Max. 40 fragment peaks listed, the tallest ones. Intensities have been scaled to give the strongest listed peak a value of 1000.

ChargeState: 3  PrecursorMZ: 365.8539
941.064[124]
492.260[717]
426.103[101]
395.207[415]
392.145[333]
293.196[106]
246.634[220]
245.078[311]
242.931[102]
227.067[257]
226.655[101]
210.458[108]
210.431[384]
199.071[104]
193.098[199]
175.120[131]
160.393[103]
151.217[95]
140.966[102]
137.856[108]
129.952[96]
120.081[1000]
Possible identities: {"EDFVLPGYR": "99%"}
Formula: C51H74N12O15; Monoisotopic mass: 1094.5397 Da; Precursor mass error: +0.2 ppm; Intensity explained: 65%
What each peak is:
175.120	y1+
395.207	y3+
492.260	y4+
246.634	y4++
245.078	b2+
392.145	b3+
227.067	b2-H2O+
120.081	Imm-F

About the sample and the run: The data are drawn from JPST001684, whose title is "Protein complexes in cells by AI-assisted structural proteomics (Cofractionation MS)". Sample organism: Bacillus subtilis subsp. subtilis str. 168. Experimental condition: strain: 168. The sample was digested using trypsin. Instrument | Q Exactive.